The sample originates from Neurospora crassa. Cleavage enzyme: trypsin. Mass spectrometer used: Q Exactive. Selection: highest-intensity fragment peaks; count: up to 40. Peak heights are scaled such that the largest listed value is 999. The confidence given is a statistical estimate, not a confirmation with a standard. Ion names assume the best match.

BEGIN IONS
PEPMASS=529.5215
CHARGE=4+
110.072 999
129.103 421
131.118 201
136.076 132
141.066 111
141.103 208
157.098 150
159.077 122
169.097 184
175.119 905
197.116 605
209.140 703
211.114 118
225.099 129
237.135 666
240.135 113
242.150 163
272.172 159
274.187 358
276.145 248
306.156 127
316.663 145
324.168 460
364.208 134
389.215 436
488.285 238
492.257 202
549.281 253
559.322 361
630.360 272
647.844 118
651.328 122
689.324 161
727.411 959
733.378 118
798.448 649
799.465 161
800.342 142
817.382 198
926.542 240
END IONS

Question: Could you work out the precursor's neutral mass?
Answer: Multiplying (m/z − 1.00728) by 4 gives a neutral mass of 2114.057 Da.

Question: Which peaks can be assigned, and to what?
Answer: y1 175.119 | y3 389.215 | y4 488.285 | y5 559.322 | y6 630.360 | y7 727.411 | y7++ 364.208 | y8 798.448 | y9 926.542 | y13++ 647.844 | y15++ 733.378 | b2 237.135 | b3 324.168 | b4++ 211.114 | b5 492.257 | b6 549.281 | b3-H2O 306.156 | b7-H2O++ 316.663 | a2 209.140 | int GT-H2O 141.066 | int PA-CO 141.103 | int GT 159.077 | int PA 169.097 | int SH 225.099 | int APA 240.135 | int AAV 242.150 | immonium H 110.072

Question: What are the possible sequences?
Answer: HVSPAGTGNGSSHKAPAAVVDR
P(correct): 0.99
Other contenders: none close

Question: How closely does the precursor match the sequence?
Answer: By calculation the m/z is 529.5227, which means an error of -2.3 ppm.

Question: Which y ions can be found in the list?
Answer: y1, y3, y4, y5, y6, y7, y8, y9, y13 and y15.

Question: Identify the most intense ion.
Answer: m/z 110.072 represents immonium H, namely the immonium ion of histidine.